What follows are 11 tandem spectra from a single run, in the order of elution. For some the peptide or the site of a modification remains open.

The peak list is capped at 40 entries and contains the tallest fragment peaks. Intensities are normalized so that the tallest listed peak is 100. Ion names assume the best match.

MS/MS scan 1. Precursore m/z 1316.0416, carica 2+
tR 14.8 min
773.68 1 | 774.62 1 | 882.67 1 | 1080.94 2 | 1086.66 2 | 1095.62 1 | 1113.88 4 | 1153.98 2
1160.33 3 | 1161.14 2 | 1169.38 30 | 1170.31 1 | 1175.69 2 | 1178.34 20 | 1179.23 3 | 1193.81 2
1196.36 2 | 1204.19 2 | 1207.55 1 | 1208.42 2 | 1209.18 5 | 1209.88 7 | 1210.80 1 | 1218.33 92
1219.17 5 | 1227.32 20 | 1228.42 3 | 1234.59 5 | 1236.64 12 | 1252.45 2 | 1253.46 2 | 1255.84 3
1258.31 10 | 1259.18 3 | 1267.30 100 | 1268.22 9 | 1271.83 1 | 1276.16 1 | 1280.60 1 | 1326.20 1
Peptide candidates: unassigned
Precursor neutral mass: 2630.069 Da

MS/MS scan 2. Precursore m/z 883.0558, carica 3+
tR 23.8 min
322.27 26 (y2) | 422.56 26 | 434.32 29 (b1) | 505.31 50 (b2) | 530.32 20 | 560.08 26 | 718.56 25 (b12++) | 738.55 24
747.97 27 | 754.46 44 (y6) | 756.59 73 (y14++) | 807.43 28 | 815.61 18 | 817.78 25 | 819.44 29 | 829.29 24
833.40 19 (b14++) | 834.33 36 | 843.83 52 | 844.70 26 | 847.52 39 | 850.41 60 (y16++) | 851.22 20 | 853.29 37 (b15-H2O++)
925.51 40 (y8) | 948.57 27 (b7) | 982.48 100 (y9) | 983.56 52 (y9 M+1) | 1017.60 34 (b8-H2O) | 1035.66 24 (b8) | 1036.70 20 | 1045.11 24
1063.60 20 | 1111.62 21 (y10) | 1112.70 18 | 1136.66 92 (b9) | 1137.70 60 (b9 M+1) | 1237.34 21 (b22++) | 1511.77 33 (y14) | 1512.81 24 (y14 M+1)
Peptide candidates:
* [iTRAQ8plex]-EAPSTASSTPDSTEGGNDDSDFR 0.90
Modifications: an iTRAQ 8-plex tag on the N-terminus
Precursor mass error: -0.6 ppm
Intensity explained: 64%
Bonds covered: 12 of 22
Precursor neutral mass: 2646.146 Da

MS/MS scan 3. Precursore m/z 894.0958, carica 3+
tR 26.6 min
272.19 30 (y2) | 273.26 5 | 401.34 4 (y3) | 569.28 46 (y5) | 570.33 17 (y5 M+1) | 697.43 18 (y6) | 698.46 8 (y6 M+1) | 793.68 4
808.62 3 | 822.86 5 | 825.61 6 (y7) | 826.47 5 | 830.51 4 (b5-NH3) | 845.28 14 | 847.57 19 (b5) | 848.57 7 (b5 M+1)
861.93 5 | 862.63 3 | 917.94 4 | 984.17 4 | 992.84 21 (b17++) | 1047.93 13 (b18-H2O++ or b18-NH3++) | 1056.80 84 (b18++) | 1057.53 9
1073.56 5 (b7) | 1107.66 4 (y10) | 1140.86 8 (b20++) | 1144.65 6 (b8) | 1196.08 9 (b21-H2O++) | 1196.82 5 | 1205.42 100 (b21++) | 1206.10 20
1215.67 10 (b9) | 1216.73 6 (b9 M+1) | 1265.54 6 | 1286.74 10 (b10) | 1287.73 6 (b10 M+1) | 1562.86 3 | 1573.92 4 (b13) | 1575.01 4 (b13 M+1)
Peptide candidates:
* [Acetyl]-ADADK[iTRAQ8plex]PEAAAGDDGPQQQPAEPR 0.99
Modifications: acetylation on the N-terminus and an iTRAQ 8-plex tag on K5
Precursor mass error: -0.9 ppm
Intensity explained: 82%
Bonds covered: 11 of 22
Precursor neutral mass: 2679.266 Da

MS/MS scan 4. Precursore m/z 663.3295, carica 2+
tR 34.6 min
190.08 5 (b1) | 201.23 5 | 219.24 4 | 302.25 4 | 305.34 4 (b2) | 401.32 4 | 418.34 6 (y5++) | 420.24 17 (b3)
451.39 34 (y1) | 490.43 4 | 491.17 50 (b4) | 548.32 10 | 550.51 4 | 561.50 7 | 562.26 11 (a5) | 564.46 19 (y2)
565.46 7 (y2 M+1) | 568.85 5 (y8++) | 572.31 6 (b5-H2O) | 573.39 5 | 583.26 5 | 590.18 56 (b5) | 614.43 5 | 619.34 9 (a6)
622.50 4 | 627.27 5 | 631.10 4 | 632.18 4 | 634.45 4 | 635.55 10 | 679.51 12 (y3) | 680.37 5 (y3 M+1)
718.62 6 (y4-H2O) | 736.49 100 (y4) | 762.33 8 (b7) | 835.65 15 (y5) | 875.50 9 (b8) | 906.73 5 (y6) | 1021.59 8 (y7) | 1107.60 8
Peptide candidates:
* [Acetyl]-M[Oxidation]DDAVGDLK[iTRAQ8plex] 0.99
Modifications: acetylation on the N-terminus, oxidation on M1 and an iTRAQ 8-plex tag on K9
Precursor mass error: -3.2 ppm
Intensity explained: 80%
Bonds covered: 8 of 8
Precursor neutral mass: 1324.644 Da

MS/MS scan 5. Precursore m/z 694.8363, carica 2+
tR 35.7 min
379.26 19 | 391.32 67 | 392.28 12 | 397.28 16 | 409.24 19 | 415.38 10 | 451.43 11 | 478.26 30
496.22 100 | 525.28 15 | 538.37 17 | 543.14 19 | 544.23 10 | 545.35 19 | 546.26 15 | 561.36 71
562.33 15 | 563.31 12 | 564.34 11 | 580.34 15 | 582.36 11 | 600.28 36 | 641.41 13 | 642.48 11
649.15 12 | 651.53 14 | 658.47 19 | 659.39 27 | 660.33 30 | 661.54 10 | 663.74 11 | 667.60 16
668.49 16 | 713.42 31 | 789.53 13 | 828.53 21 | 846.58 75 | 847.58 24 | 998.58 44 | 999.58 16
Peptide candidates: unidentified
Precursor neutral mass: 1387.658 Da

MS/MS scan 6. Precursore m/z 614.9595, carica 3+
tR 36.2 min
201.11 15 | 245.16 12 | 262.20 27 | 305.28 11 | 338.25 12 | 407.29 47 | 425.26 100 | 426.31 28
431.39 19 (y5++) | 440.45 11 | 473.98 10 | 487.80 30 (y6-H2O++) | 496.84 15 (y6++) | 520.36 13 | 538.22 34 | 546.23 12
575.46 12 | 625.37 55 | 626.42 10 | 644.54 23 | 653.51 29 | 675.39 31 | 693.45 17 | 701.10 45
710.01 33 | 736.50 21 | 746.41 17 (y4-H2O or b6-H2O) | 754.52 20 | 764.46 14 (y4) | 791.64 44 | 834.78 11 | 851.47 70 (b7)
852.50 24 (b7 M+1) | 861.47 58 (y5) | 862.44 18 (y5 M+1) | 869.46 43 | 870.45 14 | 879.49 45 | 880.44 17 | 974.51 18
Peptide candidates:
* [Acetyl]-IFEDC[Carbamidomethyl]GSMPSEPK[iTRAQ8plex] 0.85
Modifications: acetylation on the N-terminus, carbamidomethylation on C5 and an iTRAQ 8-plex tag on K13
Precursor mass error: +4.6 ppm
Intensity explained: 24%
Bonds covered: 3 of 12
Precursor neutral mass: 1841.857 Da

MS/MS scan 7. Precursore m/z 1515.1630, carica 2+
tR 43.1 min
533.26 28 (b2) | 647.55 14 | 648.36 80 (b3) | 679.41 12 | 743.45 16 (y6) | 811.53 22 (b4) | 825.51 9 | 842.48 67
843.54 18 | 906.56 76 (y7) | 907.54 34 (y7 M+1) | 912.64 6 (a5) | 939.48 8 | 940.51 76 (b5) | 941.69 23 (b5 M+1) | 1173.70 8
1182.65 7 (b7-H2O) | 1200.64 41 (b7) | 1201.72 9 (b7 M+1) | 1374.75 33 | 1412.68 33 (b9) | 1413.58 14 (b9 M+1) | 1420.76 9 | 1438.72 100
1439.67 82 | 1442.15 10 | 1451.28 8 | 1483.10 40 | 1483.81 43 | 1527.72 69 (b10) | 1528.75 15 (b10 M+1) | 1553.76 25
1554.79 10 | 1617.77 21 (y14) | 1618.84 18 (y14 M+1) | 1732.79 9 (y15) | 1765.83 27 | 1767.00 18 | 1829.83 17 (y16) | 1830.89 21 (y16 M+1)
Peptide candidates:
* [iTRAQ8plex]-VEDYEPYPDDGM[Oxidation]GYGDYPM[Oxidation]LPNR 0.90
Modifications: an iTRAQ 8-plex tag on the N-terminus, oxidation on M12 and oxidation on M19
Precursor mass error: +2.1 ppm
Intensity explained: 54%
Bonds covered: 10 of 22
Precursor neutral mass: 3028.311 Da

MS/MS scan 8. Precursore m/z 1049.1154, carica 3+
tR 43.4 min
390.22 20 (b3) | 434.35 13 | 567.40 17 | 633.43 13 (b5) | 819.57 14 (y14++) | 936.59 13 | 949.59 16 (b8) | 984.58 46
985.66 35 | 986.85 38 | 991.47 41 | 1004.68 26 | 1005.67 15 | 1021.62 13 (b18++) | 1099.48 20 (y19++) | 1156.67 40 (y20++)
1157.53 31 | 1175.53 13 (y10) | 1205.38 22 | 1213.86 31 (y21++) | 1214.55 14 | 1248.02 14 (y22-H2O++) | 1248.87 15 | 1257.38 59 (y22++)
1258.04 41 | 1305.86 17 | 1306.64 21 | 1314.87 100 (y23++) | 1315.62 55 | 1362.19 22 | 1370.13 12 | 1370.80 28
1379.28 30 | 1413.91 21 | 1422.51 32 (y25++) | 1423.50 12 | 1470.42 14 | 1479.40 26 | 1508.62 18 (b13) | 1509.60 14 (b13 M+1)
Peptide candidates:
* [Acetyl]-M[Oxidation]LSQDSNDDTEDVSLFDAEEETTSRPR 0.90
Modifications: acetylation on the N-terminus and oxidation on M1
Precursor mass error: -2.2 ppm
Intensity explained: 40%
Bonds covered: 10 of 26
Precursor neutral mass: 3144.324 Da

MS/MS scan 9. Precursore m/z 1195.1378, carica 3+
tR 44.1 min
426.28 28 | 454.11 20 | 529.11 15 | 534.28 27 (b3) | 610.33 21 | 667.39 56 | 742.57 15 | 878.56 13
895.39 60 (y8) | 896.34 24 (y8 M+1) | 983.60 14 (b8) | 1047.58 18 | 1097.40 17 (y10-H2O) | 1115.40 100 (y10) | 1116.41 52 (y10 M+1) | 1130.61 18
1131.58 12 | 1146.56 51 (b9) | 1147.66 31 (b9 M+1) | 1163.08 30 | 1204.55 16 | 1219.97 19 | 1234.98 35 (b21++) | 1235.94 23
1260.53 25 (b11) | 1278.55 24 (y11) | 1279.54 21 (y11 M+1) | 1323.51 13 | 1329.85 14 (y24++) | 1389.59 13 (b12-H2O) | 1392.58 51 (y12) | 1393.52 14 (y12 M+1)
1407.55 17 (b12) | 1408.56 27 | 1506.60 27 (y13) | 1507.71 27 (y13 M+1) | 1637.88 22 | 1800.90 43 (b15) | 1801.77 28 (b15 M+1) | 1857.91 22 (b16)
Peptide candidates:
* [iTRAQ8plex]-GGDGYDGGYGGFDDYGGYNNYGYGNDGFDDR 0.90
Modifications: an iTRAQ 8-plex tag on the N-terminus
Precursor mass error: -4.8 ppm
Intensity explained: 67%
Bonds covered: 13 of 30
Precursor neutral mass: 3582.392 Da

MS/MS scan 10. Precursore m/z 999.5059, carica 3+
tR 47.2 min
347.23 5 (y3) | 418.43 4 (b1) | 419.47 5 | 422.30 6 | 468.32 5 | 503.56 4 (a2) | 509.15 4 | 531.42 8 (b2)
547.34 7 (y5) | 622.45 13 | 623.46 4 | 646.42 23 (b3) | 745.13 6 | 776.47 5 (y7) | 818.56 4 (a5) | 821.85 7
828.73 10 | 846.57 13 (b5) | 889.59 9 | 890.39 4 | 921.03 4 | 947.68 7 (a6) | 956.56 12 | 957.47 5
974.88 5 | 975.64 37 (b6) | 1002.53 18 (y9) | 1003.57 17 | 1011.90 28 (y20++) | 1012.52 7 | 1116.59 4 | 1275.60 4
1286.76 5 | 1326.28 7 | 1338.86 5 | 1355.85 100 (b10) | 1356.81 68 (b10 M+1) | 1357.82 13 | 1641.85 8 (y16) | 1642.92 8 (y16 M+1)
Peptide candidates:
* [iTRAQ8plex]-LLDSLEPPGEPGPSTSIPENDTVDGR 0.90
Modifications: an iTRAQ 8-plex tag on the N-terminus
Precursor mass error: +1.0 ppm
Intensity explained: 68%
Bonds covered: 10 of 25
Precursor neutral mass: 2995.496 Da

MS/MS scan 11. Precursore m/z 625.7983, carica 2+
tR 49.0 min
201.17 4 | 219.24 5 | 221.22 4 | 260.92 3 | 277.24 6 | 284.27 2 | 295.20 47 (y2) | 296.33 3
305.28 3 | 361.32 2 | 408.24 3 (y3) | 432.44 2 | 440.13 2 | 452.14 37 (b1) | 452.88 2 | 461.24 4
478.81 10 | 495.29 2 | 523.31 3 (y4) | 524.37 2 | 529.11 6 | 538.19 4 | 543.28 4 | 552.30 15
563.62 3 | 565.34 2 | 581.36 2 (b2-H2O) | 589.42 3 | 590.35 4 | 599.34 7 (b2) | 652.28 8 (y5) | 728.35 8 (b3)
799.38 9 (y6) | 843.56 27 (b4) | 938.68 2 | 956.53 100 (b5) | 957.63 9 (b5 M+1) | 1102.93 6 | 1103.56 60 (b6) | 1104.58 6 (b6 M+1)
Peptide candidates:
* [iTRAQ8plex]-M[Oxidation]FEDLFE 0.95
Modifications: an iTRAQ 8-plex tag on the N-terminus and oxidation on M1
Precursor mass error: -1.8 ppm
Intensity explained: 75%
Bonds covered: 6 of 6
Precursor neutral mass: 1249.582 Da

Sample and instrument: The sample under study is from Rattus rattus. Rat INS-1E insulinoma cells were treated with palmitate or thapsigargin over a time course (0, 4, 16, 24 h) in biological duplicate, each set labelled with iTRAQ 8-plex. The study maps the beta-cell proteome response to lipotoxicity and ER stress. Sample details: material: INS-1E insulinoma cells; strain: INS-1E. The digest was prepared with trypsin. Instrument used: LTQ Orbitrap Velos. Fragmentation used: CID. Fragment tolerance: 0.5 m/z.